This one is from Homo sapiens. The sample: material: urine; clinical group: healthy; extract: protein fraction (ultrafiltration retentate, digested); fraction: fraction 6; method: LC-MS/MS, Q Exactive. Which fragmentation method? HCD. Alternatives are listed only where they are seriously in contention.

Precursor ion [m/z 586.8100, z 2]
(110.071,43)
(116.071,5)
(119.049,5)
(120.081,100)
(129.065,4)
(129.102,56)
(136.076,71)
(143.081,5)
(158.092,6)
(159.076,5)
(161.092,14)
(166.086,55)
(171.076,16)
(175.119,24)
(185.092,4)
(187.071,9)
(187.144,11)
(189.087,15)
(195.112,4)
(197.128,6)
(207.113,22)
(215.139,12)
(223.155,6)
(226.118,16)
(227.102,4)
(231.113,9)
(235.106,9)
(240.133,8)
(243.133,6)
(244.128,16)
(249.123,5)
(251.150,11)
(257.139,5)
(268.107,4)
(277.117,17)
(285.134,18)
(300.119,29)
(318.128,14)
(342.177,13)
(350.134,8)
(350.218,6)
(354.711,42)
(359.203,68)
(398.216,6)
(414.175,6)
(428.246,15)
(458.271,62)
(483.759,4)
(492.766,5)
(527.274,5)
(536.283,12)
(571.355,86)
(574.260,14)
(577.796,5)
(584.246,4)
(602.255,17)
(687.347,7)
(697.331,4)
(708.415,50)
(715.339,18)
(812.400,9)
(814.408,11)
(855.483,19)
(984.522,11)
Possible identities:
  TSEFHLVPSR: 0.90
Matched intensity: 70% | Protein match: Nectin-4 (NECTIN4, Q96NY8) | Protein's organism: Homo sapiens | Residues whose order the peaks leave open: P8-S9
Fragment annotation:
110.071  immonium H
120.081  immonium F
158.092  y1-NH3
161.092  a2
171.076  b2-H2O
175.119  y1
185.092  int. PS
189.087  b2
197.128  int. VP
223.155  int. HL-CO
249.123  int. EF-CO
251.150  int. HL
257.139  int. FH-CO
277.117  int. EF
285.134  int. FH
300.119  b3-H2O
318.128  b3
342.177  y3-NH3
350.218  int. HLV
354.711  y6(2+)
359.203  y3
398.216  int. FHL
414.175  int. EFH
428.246  y7(2+)
458.271  y4
483.759  y8-H2O(2+)
492.766  y8(2+)
527.274  y9-H2O(2+)
536.283  y9(2+)
571.355  y5
574.260  a5
577.796  p-H2O(2+)
584.246  b5-H2O
602.255  b5
687.347  a6
697.331  b6-H2O
708.415  y6
715.339  b6
814.408  b7
855.483  y7
984.522  y8